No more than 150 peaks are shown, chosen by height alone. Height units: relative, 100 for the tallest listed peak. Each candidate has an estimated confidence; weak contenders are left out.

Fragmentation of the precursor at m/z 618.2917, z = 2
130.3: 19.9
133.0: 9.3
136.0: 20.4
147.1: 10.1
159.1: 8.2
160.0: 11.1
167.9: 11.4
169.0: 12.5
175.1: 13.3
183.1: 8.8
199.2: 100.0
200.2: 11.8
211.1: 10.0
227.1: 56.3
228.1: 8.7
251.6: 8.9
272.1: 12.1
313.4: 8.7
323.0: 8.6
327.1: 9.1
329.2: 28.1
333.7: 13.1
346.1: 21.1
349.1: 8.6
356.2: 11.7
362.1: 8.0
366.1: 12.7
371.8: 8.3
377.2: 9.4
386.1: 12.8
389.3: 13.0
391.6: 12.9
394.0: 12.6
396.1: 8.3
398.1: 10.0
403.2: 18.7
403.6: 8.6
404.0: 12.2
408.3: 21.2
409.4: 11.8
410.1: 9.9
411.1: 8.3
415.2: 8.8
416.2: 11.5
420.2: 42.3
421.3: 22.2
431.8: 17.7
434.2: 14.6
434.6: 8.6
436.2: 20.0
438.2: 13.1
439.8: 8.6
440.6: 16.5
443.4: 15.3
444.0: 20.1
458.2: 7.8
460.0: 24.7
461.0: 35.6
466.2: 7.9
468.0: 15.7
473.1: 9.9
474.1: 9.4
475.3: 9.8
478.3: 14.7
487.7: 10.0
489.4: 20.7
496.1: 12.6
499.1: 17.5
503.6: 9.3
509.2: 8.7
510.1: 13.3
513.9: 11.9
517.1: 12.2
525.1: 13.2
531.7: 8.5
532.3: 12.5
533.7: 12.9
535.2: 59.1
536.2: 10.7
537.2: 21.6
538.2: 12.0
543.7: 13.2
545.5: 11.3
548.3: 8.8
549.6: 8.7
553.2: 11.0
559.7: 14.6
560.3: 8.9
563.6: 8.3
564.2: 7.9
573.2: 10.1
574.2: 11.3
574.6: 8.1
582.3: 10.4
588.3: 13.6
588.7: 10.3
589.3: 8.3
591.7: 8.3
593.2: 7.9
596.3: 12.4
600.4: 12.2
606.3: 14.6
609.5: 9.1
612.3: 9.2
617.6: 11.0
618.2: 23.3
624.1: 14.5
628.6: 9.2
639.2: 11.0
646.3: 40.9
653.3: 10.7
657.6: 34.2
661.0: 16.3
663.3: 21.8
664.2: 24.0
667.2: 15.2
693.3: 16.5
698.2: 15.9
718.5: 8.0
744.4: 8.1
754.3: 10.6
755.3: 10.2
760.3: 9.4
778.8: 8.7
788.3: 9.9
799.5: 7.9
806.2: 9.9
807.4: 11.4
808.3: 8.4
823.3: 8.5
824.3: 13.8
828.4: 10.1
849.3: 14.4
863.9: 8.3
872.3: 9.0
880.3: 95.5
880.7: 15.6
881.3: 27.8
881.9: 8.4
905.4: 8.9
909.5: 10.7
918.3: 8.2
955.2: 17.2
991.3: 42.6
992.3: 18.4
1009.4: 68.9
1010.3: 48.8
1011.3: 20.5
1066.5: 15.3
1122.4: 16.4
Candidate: LLEGC(cam)QDC(cam)LK, very high, 99%
PTMs: carbamidomethylation on C5 and carbamidomethylation on C8; Theoretical neutral mass: 1234.5686 Da; Explained intensity: 26%; Bond coverage: 8 of 9; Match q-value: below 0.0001; Protein's organism: Trichodesmium erythraeum; Stretches of unproven order: C8-L9
Fragment annotation: 147.1: y1; 199.2: a2; 227.1: b2; 356.2: b3; 420.2: y3; 535.2: y4; 536.2: y4 iso1; 573.2: b5; 609.5: prec-H2O^2; 646.3: y5-NH3; 663.3: y5; 799.5: b7-NH3; 823.3: y6; 880.3: y7; 1009.4: y8; 1010.3: y8 iso1; 1122.4: y9

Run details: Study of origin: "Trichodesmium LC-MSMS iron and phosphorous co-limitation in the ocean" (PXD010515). Sample species: Trichodesmium erythraeum IMS101. Sample details: strain: IMS101. The protease used was trypsin. Instrument for these spectra: Orbitrap Fusion. Fragment tolerance: 0.5 m/z.